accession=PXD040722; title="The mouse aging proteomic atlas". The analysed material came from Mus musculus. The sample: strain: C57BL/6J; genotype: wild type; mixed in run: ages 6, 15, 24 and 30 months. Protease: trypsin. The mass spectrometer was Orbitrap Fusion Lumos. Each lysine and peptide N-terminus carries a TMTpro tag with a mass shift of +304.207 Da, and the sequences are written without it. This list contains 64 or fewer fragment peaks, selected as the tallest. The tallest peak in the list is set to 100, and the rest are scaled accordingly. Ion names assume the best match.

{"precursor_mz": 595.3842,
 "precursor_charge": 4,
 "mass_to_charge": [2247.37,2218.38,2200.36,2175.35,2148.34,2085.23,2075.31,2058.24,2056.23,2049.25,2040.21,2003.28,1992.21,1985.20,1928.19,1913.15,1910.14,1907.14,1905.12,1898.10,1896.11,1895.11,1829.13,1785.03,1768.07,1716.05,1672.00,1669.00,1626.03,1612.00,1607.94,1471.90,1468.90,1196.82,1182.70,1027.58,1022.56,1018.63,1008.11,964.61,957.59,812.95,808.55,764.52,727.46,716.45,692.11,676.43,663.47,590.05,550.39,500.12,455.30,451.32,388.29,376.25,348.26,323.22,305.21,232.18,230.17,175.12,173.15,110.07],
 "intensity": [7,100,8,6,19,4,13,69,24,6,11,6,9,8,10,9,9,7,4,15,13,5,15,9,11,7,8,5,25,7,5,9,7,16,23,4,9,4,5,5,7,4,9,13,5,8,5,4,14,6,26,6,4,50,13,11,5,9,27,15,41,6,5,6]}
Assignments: {"305.21": "whole tag", "348.26": "a1", "376.25": "b1", "451.32": "y1", "455.30": "b3++", "550.39": "y2", "663.47": "y3", "764.52": "y4", "808.55": "b2", "964.61": "b10++", "1182.70": "b6", "1196.82": "y5", "1716.05": "b8", "1829.13": "b9", "1928.19": "b10", "2003.28": "y10"}
Best match: AKTGTDKTLVK
Confidence: 99%
Could also be: none
PTMs: only the fixed ones | Monoisotopic mass: 2377.5051 Da | From protein: Coactosin-like protein (Cotl1, Q9CQI6) | Order not shown by the fragments: G4-D6